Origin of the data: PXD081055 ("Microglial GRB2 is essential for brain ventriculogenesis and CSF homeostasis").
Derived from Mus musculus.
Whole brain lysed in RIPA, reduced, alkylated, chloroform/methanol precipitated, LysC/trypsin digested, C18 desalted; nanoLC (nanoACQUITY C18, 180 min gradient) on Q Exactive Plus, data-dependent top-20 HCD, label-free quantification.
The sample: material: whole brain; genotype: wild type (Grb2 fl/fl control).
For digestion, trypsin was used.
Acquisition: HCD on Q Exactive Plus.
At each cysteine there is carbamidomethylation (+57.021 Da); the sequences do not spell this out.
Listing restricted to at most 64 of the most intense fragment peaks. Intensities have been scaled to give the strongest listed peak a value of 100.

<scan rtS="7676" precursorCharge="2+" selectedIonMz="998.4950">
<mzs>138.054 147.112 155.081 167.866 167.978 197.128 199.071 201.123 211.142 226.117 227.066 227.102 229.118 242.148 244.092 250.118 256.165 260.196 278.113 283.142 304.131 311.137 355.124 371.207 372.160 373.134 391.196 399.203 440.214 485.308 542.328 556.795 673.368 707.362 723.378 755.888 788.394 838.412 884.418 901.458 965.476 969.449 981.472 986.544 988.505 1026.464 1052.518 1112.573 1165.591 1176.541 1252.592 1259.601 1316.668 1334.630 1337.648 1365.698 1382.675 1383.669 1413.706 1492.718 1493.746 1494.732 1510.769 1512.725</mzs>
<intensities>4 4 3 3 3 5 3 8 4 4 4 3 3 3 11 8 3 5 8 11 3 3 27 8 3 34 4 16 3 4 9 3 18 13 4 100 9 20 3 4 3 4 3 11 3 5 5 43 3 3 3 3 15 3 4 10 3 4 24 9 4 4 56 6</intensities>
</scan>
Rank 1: EDQLPPGFPNIDMGPQLK
Reliability: 0.99
PTMs: none
Error: -0.9 ppm
Matched intensity: 70%
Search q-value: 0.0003
Taxon: Mus musculus
Observed mass: 1994.975 Da
Peak assignments: 147.112: y(1); 260.196: y(2); 485.308: y(4); 542.328: y(5); 673.368: y(6); 788.394: y(7); 1112.573: y(10); 556.795: y(10)++; 1316.668: y(12); 1413.706: y(13); 707.362: y(13)++; 1510.769: y(14); 755.888: y(14)++; 373.134: b(3); 884.418: b(8); 981.472: b(9); 1493.746: y(14)-NH3; 227.066: b(2)-H2O; 355.124: b(3)-H2O; 155.081: int PG; 201.123: int ID-CO; 211.142: int LP; 226.117: int PQ; 229.118: int ID; 242.148: int QL; 244.092: int DQ; 399.203: int PPGF; 440.214: int PNID